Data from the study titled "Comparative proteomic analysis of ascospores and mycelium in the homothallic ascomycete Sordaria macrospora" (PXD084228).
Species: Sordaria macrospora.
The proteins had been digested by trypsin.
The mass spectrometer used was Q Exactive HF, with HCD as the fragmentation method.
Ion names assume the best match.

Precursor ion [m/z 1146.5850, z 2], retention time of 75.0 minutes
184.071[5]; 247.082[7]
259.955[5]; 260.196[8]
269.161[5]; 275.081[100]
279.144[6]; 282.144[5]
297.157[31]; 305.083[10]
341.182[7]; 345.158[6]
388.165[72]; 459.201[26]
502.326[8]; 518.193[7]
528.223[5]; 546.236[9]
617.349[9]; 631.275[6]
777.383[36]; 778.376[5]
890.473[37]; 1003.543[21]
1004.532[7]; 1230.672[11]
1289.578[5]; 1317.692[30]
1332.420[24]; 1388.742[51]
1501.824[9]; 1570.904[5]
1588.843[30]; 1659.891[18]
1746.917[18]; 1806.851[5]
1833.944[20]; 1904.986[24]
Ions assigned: 247.082 a2; 260.196 y2; 275.081 b2; 345.158 int(C[+57.0215]IA); 388.165 b3; 459.201 b4; 502.326 y4; 518.193 int(LC[+57.0215]DE); 528.223 b5-H2O; 546.236 b5; 617.349 y5; 777.383 y6; 890.473 y7; 1003.543 y8; 1230.672 y10; 1317.692 y11; 1388.742 y12; 1501.824 y13; 1588.843 y14; 1659.891 y15; 1746.917 y16; 1833.944 y17; 1904.986 y18
Peptide candidates:
1. NC[+57.0215]IASSASIASNLLLC[+57.0215]DELLK - 0.99
Formula: C96H166N26O34S2; Monoisotopic mass: 2291.1501 Da; Matched intensity: 81%; Backbone bonds with an ion: 16 of 20; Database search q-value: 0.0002; Protein's organism: Sordaria macrospora; Precursor neutral mass: 2291.155 Da